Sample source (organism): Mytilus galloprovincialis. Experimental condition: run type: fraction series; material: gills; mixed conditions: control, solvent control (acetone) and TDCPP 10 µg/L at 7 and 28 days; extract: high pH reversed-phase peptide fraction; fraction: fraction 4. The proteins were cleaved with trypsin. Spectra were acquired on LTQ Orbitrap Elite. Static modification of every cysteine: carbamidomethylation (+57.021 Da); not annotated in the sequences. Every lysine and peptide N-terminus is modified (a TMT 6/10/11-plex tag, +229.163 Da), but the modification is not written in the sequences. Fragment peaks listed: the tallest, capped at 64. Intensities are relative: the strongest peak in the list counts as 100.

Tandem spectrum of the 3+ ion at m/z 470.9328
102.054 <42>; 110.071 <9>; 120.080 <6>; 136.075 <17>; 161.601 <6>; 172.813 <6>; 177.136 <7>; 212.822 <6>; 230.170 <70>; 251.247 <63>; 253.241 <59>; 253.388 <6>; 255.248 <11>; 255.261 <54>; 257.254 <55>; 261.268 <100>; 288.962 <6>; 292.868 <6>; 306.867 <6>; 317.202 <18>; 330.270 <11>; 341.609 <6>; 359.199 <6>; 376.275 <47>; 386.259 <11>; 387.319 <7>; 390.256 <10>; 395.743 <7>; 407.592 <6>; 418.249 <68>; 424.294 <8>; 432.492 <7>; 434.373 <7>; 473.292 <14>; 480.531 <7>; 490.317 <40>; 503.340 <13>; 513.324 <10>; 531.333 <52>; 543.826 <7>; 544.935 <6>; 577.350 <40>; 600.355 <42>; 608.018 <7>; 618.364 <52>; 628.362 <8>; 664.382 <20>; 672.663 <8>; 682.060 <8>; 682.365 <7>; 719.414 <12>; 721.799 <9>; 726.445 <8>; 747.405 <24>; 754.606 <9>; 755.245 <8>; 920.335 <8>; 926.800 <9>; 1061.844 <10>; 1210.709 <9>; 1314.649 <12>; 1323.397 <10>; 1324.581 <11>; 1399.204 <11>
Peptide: STLSESSNK
Estimated confidence: very high
Elemental formula: C53[13C]8H105N13[15N]2O22; Monoisotopic mass: 1409.7768 Da; Precursor error: -0.1 ppm; Explained intensity: 46%; Bond coverage: 8 of 8; Protein's organism: Mytilus galloprovincialis; Residues the ladder does not order: none
What each peak is: imm. E 102.054 | tag ion 230.170 | b1 317.202 | y1 376.275 | a2 390.256 | b2 418.249 | y2-17 473.292 | y2 490.317 | a3 503.340 | b3-18 513.324 | b3 531.333 | y3 577.350 | b4-18 600.355 | b4 618.364 | y4 664.382 | a5 719.414 | b5 747.405